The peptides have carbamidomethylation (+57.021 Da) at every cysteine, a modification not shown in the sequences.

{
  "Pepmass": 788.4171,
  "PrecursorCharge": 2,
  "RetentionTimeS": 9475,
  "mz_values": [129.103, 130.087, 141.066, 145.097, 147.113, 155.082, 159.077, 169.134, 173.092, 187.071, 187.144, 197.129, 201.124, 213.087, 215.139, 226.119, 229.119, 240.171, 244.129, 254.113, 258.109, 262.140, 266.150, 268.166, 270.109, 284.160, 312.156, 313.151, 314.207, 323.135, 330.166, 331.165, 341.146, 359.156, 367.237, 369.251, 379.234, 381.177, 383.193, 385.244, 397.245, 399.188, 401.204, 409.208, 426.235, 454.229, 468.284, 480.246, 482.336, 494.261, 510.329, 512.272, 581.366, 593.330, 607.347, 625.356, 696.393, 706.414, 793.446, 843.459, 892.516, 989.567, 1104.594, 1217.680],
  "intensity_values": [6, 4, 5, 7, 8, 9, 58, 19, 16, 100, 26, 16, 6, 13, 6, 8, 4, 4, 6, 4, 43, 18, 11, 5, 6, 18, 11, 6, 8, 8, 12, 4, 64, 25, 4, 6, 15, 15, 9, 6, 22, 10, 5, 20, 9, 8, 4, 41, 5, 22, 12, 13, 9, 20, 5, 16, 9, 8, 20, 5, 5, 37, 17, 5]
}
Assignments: y1+ +K at 147.113 | y2+ +D at 262.140 | y3+ +F at 409.208 | y4+ +A at 480.246 | y5+ +I at 593.330 | y6+ +L at 706.414 | y7+ +S at 793.446 | y8+ +V at 892.516 | y9+ +P at 989.567 | y10+ +D at 1104.594 | y11+ +I at 1217.680 | b2+ +DA at 187.071 | b3+ +A at 258.109 | b4+ +T at 359.156 | y1-H2O+ at 129.103 | y1-NH3+ at 130.087 | y2-H2O+ at 244.129 | b4-H2O+ at 341.146 | b5-H2O+ at 454.229 | a2+ at 159.077 | AT-CO internal at 145.097 | AT-H2O internal at 155.082 | PV-CO internal at 169.134 | AT internal at 173.092 | TI-CO internal at 187.144 | PV internal at 197.129 | SL internal at 201.124 | DP internal at 213.087 | TI internal at 215.139 | ID internal at 229.119 | PVS-H2O internal at 266.150 | PVS internal at 284.160 | DPV internal at 312.156 | SLI internal at 314.207 | TID internal at 330.166 | SLIA internal at 385.244 | PVSL internal at 397.245 | DPVS internal at 399.188 | ATID internal at 401.204 | PVSLI internal at 510.329 | PVSLIA internal at 581.366
Sequences that fit:
1) DAATIDPVSLIAFDK	confident
Molecular formula: C71H114N16O24
Share of listed intensity explained: 80%
Bonds covered: 13 of 14
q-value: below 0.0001
Protein match: Large ribosomal subunit protein uL4 (rplD, B4F1I5)
Location: 171-185
Taxon: Proteus mirabilis

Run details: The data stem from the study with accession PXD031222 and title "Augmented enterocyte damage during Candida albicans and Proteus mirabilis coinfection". Species listed for the study: Candida albicans and Proteus mirabilis HI4320. Sample details: strain: HI4320; medium: KBM cell culture medium; treatment: none (unconditioned medium); time: 5 h. The peptides result from digestion with trypsin. The mass spectrometer was Q Exactive HF.